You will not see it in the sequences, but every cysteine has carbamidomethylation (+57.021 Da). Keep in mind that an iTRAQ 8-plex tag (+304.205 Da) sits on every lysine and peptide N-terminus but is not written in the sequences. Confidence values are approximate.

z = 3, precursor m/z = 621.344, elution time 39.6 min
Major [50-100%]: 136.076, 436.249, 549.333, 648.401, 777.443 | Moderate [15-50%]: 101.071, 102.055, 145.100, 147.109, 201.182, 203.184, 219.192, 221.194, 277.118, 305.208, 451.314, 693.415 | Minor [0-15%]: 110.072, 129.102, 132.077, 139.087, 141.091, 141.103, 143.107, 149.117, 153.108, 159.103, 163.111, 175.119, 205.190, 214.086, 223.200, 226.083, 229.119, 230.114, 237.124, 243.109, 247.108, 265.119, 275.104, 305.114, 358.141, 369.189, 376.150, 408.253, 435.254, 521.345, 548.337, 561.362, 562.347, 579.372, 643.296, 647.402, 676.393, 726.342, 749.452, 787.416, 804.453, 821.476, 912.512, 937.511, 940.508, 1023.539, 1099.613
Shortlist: {"MLVEYTQNQK": 0.99}
Elemental formula: C68[13C]14H136N20[15N]2O24S; Calculated mass: 1861.0229 Da; Cleavages seen: 9 of 9; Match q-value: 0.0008; Measured neutral mass: 1861.010 Da; Residues the ladder does not order: none
Explained peaks: 136.076 is imm. Y | 436.249 is b1+ | 549.333 is b2+ | 777.443 is b4+ | 648.401 is b3+ | 451.314 is y1+ | 305.208 is whole tag | 101.071 is imm. Q | 102.055 is imm. E | 693.415 is y3+ | 521.345 is a2+ | 562.347 is y2-NH3+ | 265.119 is YT internal | 408.253 is a1+ | 247.108 is YT-H2O internal | 804.453 is y4-NH3+ | 940.508 is b5+ | 749.452 is a4+ | 579.372 is y2+ | 1023.539 is b6-H2O+ | 676.393 is y3-NH3+ | 821.476 is y4+ | 229.119 is VE internal | 912.512 is a5+ | 243.109 is QN internal | 561.362 is y2-H2O+

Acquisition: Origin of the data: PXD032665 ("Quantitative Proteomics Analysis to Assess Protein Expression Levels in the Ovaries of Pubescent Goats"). The biological material was derived from Capra hircus. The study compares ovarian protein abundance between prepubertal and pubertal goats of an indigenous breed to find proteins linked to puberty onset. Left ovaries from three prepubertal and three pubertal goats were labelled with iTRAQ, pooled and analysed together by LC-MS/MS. Experimental condition: strain: Anhui white goat; material: ovary; itraq mix: prepubertal and pubertal ovaries. Digestion was done with trypsin. The mass spectrometer was Q Exactive HF.